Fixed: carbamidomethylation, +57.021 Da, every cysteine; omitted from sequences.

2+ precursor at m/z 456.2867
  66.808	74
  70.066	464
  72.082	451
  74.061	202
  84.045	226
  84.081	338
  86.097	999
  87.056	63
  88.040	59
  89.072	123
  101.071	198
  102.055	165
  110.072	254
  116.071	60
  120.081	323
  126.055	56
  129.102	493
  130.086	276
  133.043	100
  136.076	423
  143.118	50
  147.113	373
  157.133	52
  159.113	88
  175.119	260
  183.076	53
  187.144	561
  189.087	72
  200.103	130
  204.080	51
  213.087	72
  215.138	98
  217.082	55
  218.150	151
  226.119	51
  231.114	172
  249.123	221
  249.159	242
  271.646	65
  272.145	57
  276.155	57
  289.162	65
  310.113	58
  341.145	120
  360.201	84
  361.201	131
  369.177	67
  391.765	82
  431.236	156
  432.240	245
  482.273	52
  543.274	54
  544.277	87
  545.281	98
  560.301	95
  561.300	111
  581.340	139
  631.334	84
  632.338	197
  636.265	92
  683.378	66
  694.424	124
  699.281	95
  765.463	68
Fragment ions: 147.113 y1 +K; 218.150 y2 +A; 391.765 y7^2+; 482.273 b4; 581.340 b5 +V; 694.424 b6 +L; 765.463 b7 +A; 129.102 y1-18; 130.086 y1-17; 102.055 a1; 70.066 immonium P; 72.082 immonium V; 84.045 immonium E-18; 84.081 immonium K-17; 86.097 immonium L/I
Sequences that fit:
  ERPVVLAK	high, 98%
Mods: none
Elemental formula: C41H74N12O11
Mass error: -1.3 ppm
Bond coverage: 5 of 7
Source protein: Vacuolar protein sorting 35 (GL50803_0023833, E2RU45)
Residues: 715-722
Order not fixed by the main ion series: R2-V4

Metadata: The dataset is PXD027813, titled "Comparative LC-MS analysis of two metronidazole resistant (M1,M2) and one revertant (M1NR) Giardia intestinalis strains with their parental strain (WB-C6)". organism=Giardia lamblia ATCC 50803. Proteomic comparison of two UV-mutagenesis-derived, in vitro selected metronidazole-resistant Giardia intestinalis lines (M1, M2) and a spontaneous sensitive revertant (M1NR) with their parental line WB-C6, to find changes underlying metronidazole resistance. Four replicates per line were grown without metronidazole; M1 was also grown with 20 µM metronidazole. Experimental condition: material: trophozoite cells; medium: TYI-S-33; strain: WB-C6; genotype: parental, metronidazole sensitive. Enzymatic digestion was performed using trypsin. Spectra from Q Exactive Plus, fragmentation method HCD.